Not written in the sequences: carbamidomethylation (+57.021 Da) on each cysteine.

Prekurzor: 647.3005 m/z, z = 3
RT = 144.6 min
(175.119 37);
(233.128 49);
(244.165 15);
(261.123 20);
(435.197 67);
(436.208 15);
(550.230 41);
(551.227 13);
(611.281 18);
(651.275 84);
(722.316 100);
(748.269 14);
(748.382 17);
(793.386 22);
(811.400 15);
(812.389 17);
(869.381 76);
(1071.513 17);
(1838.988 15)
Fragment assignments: y1 = 175.119, int. PY-CO = 233.128, int. PY = 261.123, y3 = 435.197, y4 = 550.230, b5 = 611.281, y5 = 651.275, y6 = 722.316, b7-H2O = 793.386, b7 = 811.400, y7 = 869.381, b9 = 1071.513
Top hit: FDKGYISPYFATDMER
Match probability: 99%
Chemical formula: C89H126N20O27S | Error: -1.3 ppm | Explained intensity: 84% | Cleavages seen: 8 of 15 | Order not fixed by the main ion series: F1-Y5, I6-S7, P8-Y9, M14-E15

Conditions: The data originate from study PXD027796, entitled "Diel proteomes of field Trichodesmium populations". Conditions of this sample: organism: Trichodesmium; material: colonies of mixed morphology; setting: open ocean surface, subtropical Atlantic; extract: SDS protein extract, tryptic digest. Digest: trypsin. Mass spectrometer: Q Exactive HF.